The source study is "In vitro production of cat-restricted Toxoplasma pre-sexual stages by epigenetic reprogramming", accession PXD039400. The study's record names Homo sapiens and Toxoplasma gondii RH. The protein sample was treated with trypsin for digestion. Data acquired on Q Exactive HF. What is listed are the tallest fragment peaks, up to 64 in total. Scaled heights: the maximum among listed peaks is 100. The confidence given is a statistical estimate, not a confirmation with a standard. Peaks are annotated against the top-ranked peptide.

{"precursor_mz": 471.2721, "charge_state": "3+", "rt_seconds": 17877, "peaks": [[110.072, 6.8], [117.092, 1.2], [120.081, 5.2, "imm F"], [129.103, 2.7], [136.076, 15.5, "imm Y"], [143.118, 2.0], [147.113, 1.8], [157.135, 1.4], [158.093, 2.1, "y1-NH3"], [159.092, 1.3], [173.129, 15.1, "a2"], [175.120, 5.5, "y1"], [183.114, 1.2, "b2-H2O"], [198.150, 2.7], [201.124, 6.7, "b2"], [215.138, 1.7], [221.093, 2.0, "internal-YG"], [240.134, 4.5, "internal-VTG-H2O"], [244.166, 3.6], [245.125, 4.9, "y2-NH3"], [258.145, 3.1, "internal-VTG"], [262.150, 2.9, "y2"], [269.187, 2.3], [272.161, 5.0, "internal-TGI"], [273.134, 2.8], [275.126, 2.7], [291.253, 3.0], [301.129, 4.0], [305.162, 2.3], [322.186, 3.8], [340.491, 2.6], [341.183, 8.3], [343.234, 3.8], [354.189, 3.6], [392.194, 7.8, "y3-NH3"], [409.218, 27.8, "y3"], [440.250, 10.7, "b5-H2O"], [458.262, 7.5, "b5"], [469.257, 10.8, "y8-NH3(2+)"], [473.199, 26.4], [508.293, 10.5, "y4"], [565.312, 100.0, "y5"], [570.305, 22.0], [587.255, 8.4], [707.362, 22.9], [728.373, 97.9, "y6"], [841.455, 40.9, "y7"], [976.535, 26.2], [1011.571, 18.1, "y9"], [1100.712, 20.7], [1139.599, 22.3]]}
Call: SIVTGILYGVFSR, 0.99
Formula: C66H106N16O18
Monoisotopic mass: 1410.7871 Da
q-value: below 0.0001
Organism: Toxoplasma gondii
Precursor neutral mass: 1410.794 Da